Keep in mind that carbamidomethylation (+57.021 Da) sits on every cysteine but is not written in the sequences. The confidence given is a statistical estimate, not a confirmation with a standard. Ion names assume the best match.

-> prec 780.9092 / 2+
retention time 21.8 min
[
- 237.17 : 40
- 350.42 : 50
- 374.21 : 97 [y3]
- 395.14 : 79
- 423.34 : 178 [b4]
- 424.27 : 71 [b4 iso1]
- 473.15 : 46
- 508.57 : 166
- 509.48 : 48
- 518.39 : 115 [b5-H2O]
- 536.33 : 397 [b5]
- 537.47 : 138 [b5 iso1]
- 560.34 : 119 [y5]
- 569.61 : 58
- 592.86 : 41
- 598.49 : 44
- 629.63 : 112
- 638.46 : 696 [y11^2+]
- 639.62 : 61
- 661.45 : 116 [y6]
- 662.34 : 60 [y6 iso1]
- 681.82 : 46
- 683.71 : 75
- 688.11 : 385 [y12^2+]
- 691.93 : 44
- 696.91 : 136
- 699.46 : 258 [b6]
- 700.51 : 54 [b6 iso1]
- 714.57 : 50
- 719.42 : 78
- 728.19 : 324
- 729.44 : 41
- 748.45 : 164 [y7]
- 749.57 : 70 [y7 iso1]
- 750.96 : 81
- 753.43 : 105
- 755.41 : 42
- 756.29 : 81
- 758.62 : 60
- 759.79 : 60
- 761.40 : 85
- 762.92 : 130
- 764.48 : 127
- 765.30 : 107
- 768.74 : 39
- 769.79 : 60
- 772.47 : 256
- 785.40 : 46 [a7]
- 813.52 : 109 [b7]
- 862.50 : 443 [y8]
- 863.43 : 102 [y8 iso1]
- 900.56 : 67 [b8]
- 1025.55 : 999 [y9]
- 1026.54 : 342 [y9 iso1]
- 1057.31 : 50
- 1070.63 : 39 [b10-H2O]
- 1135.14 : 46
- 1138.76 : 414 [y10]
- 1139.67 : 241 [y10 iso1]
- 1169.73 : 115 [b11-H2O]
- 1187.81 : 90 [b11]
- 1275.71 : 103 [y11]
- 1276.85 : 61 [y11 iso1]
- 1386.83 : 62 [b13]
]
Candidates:
  SVVHLYNSTSVAQR (confident, 99%)
Calculated monoisotopic mass: 1559.8056 Da | Share of listed intensity explained: 68% | Backbone bonds with an ion: 10 of 13 | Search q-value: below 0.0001 | Residues the ladder does not order: S1-V2, S10-V11, A12-Q13

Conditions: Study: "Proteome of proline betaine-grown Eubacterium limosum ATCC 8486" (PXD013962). The biological material was derived from Eubacterium limosum. Conditions of this sample: strain: ATCC 8486; material: cells; medium: defined medium with 50 mM proline betaine; treatment: growth substrate proline betaine. Protease: trypsin. For these measurements the instrument was Orbitrap Fusion. Expect fragment mass errors of up to 0.5 m/z.